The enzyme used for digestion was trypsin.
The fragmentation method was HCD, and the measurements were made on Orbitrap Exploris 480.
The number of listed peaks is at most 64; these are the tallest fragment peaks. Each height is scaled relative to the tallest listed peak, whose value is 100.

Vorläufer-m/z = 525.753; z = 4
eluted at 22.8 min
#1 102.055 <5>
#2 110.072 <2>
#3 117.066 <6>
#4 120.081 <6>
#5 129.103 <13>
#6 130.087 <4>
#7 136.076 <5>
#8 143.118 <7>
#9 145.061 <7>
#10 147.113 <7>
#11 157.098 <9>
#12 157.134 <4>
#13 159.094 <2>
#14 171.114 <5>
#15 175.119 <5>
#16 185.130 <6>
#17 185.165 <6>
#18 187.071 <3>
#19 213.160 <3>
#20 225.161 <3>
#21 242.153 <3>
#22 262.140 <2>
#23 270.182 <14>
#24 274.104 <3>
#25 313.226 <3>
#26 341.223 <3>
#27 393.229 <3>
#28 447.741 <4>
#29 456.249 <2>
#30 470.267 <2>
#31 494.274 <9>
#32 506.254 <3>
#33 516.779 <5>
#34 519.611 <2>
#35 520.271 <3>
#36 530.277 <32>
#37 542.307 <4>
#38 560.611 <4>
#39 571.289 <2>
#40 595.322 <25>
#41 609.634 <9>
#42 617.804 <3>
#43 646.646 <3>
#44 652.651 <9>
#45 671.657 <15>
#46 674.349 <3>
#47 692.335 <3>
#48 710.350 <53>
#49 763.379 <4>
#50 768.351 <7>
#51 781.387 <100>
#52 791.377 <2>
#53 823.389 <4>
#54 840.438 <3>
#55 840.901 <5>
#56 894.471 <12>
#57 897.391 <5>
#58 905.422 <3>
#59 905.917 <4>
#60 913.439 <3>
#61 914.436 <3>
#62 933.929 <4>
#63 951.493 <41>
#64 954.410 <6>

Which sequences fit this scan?
1) SGEFYWRDPNRETLSDK, near certain, 99%

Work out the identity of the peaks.
102.055 is immonium E, 117.066 is a2, 120.081 is immonium F, 129.103 is y1-H2O, 130.087 is y1-NH3, 136.076 is immonium Y, 145.061 is b2, 147.113 is y1, 159.094 is immonium W, 262.140 is y2, 274.104 is b3, 506.254 is y12^3, 530.277 is y9^2, 560.611 is y13^3, 609.634 is y14^3, 652.651 is y15^3, 671.657 is y16^3